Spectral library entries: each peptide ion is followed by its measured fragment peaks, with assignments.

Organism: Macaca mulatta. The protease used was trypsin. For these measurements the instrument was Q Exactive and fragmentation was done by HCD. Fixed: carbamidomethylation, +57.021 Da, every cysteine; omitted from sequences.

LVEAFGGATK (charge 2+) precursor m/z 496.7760
102.055 9 immonium E
104.053 7
110.072 5
115.050 3 int. GG
120.081 18 immonium F
129.102 6 y1-H2O
130.086 3 y1-NH3
132.077 11
136.076 4
147.113 8 y1
175.119 4
183.113 18
185.165 100 a2
187.108 7
191.118 3
199.180 4
201.087 2 int. EA
201.124 9 int. VE-CO
211.108 4 int. VE-H2O
213.160 32 b2
215.102 4
215.139 3
226.082 4
229.118 5 int. VE
241.081 2
243.109 3
248.161 8 y2
259.093 5
272.171 3
284.171 5
290.658 3 y6²⁺
311.673 2
319.198 3 y3
320.188 7
342.201 5 b3
354.166 3
376.220 4 y4
433.241 14 y5
444.187 3
444.696 4
450.265 15
451.904 3
478.901 4
484.576 3
507.776 8
543.296 7
550.230 4
580.310 16 y6
593.817 3
594.320 4
622.334 18
628.307 5
639.374 5
640.366 2
651.345 20 y7
663.312 3
667.315 3
691.349 3
739.336 3
757.345 7
762.377 12 y8-H2O
780.389 58 y8
879.454 7 y9
888.386 3
Estimated probability: 0.99

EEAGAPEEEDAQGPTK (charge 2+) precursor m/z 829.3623
101.071 3 immonium Q
102.055 6 a1
129.066 9 int. AG
133.395 5
133.497 2
133.506 2
147.076 7
155.082 2 int. GP
195.077 2
199.108 3 int. PT
200.103 7 int. AQ
201.087 7 int. EA
212.103 2
213.087 2
227.102 11 int. PE
231.096 8 a2
241.082 9 b2-H2O
245.440 2
258.109 7 int. EAG
259.092 17 b2
266.113 3
283.140 6 int. QGP
284.123 9
285.108 8
294.108 2
311.133 8
312.118 24 b3-H2O
329.146 9 int. EAGA
330.127 10 b3
338.135 2 int. PEE-H2O
341.148 2
345.213 2 y3
351.130 2
356.145 13 int. PEE
369.141 42 b4-H2O
387.154 9 b4
395.156 2
402.235 18 y4
412.183 6
413.168 7
430.193 12 a5
440.177 12 b5-H2O
458.188 17 b5
485.190 3 int. PEEE
530.296 2 y5
591.767 3 y11-H2O²⁺
600.214 6 int. PEEED
600.772 61 y11²⁺
601.262 26
636.284 2 y12²⁺
636.791 2 y12²⁺ isotope
708.842 2
716.358 8 y7
799.301 2
845.390 9 y8
974.443 17 y9
1094.544 5
1103.480 6 y10
1182.521 3 y11-H2O
1200.537 100 y11
1271.568 3 y12
1328.575 8 y13
1329.598 7
1346.523 2
Estimated probability: 0.99

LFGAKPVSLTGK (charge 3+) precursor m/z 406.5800
103.054 2
110.072 7
120.081 100 immonium F
127.050 1
129.102 68 y1-H2O
130.087 3 y1-NH3
136.076 2
142.097 1
143.118 1
147.112 4 y1
158.093 2
169.134 3 int. PV-CO
172.072 3
175.119 17
186.123 2 y2-H2O
197.129 1 int. PV
200.140 5 int. AK
204.134 8 y2
205.097 5 int. FG
217.096 5
229.097 1
233.165 23 a2
234.124 2
235.119 14
245.092 1
257.161 6 int. GAK
261.160 3 b2
263.623 1
270.108 8
274.126 5
274.187 32
284.159 1 int. PVS
286.646 3
305.182 8 y3
345.155 3
345.224 24
389.154 5
397.246 1 int. PVSL
415.258 3 y8²⁺
415.762 4 y8²⁺ isotope
418.268 2 y4
479.290 11 y10²⁺
492.292 14
498.293 1 int. PVSLT
505.296 6 y5
526.236 1
536.226 2
552.824 11 y11²⁺
554.236 9
589.309 5
593.247 3
600.349 1
604.362 1 y6
606.331 5
611.258 8
612.251 2
646.331 8
683.405 2 y7-H2O
701.419 35 y7
707.292 3
725.302 7
726.296 2
800.464 1 b8
Estimated probability: 0.99

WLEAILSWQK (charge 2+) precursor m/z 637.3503
101.072 4 immonium Q
110.072 3
120.081 43
129.102 15 y1-H2O
130.065 20
130.086 3 y1-NH3
132.081 10
136.076 52
136.701 2
147.112 15 y1
159.092 60 immonium W
170.060 15
186.753 3
187.086 11
200.142 18
227.102 4
227.154 5
249.159 11
255.149 48
258.144 4 y2-NH3
272.175 100 a2
274.119 3 int. SW
275.171 5 y2
283.144 15
300.169 25 b2
314.172 6 int. LEA
366.179 3
412.186 6
427.255 3 int. LEAI
429.210 4 b3
461.249 14 y3
483.225 6
500.250 10 b4
548.284 28 y4
568.317 3
600.626 3
608.349 4
629.340 3
661.365 28 y5
755.423 6
774.445 13 y6
845.487 26 y7
890.930 5
902.480 9
927.131 3
946.962 3
947.470 5
956.517 5 y8-H2O
974.531 55 y8
1028.498 4
1029.004 6
1087.603 17 y9
1088.622 5
Estimated probability: 0.99

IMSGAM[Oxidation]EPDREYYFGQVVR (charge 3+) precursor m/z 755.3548
101.071 10 immonium Q
104.053 5 immonium M
108.457 4
120.081 23 immonium F
128.108 8
129.102 7
136.076 32 immonium Y
147.112 6
169.134 100
173.128 10
175.119 21 y1
180.102 54
183.113 6
197.129 7
201.123 7
217.137 94 a2
226.118 11
245.132 11 b2
261.124 6
299.139 9
325.187 32
327.135 6
396.159 6
399.780 6
407.197 8
424.257 12
428.327 6
443.287 25
493.273 6
558.339 10 y5
607.314 12
649.351 6
658.840 10 y10²⁺
659.341 11 y10²⁺ isotope
706.890 55
734.034 6
764.884 43 y12²⁺
805.112 6
829.401 9 y13²⁺
830.405 10
868.467 6 y7
894.918 8
900.517 46
903.411 8
918.352 6
966.940 10 y16²⁺
967.444 21 y16²⁺ isotope
978.472 62 y17-CH4SO²⁺
1002.458 59
1010.467 81 y17²⁺
1044.480 11
1075.983 43 y18²⁺
1078.528 10
1088.596 55
1139.250 8
1187.655 24
1208.552 9
1315.727 7
1749.200 7
Estimated probability: 0.85
Runners-up: IM[Oxidation]SGAMEPDREYYFGQVVR (confidence 0.10)